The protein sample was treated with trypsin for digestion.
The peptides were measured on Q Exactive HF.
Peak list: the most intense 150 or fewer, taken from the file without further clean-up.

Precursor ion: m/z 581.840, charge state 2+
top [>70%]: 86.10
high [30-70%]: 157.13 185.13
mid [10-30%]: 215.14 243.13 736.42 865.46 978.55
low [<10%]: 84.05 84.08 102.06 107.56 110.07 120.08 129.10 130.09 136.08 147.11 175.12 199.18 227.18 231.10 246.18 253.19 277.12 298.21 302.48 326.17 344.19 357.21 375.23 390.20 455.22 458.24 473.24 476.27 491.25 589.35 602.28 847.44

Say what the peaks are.
mz,ion
147.11,y1 +K
246.18,y2 +V
375.23,y3 +E
476.27,y4 +T
589.35,y5 +L
736.42,y6 +F
865.46,y7 +E
978.55,y8 +I
185.13,b2 +AL
298.21,b3 +I
129.10,y1-H2O
130.09,y1-NH3
357.21,y3-H2O
157.13,a2
199.18,int(LI-CO)
215.14,int(LT)
227.18,int(LI)
231.10,int(TE)
243.13,int(IE)
277.12,int(EF)
390.20,int(IEF)
491.25,int(EFLT)
84.05,immonium E-H2O
84.08,immonium K-NH3
86.10,immonium L/I
102.06,immonium E
120.08,immonium F

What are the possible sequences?
ALIEFLTEVK
P(correct): 0.99